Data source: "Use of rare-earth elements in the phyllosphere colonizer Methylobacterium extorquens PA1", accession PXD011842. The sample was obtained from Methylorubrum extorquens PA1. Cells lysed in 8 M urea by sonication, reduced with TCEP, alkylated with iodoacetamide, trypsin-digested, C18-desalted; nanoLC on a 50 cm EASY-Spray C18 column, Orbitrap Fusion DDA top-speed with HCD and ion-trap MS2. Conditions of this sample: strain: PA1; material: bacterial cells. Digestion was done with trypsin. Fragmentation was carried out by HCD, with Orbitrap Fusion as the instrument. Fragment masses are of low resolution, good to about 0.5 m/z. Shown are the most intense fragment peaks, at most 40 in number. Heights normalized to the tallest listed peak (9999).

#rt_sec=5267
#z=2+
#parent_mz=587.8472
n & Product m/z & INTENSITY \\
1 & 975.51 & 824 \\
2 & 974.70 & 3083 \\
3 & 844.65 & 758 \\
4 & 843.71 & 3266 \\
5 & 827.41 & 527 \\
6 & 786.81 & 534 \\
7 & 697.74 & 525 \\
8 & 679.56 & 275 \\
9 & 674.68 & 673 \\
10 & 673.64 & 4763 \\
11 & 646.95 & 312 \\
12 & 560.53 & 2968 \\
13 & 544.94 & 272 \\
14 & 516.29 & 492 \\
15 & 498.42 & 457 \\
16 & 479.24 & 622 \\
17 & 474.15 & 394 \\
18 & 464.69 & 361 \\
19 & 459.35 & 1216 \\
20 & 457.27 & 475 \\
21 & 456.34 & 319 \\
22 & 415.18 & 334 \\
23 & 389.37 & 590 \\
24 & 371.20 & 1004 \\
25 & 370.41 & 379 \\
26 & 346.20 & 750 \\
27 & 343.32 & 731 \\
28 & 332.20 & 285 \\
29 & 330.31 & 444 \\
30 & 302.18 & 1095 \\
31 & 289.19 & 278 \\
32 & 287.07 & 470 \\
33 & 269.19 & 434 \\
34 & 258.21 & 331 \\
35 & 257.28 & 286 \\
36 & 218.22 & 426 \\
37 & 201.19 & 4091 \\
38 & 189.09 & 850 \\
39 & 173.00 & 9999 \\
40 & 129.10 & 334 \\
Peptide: SIMGLLTLGAAK
Confidence: high
Modified residues: none
Chemical formula: C52H95N13O15S
Share of listed intensity explained: 77%
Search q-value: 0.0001
Taxon: Methylorubrum extorquens
Neutral mass: 1173.680 Da
Order taken from the database: S1-I2, A11-K12
Fragment assignments: a2 173.00, b2 201.19, y2 218.22, y3 289.19, b3 332.20, y4 346.20, b4-18 371.20, b4 389.37, y5 459.35, y6 560.53, y7 673.64, y7 13C 674.68, y8 786.81, y9 843.71, y9 13C 844.65, y10 974.70, y10 13C 975.51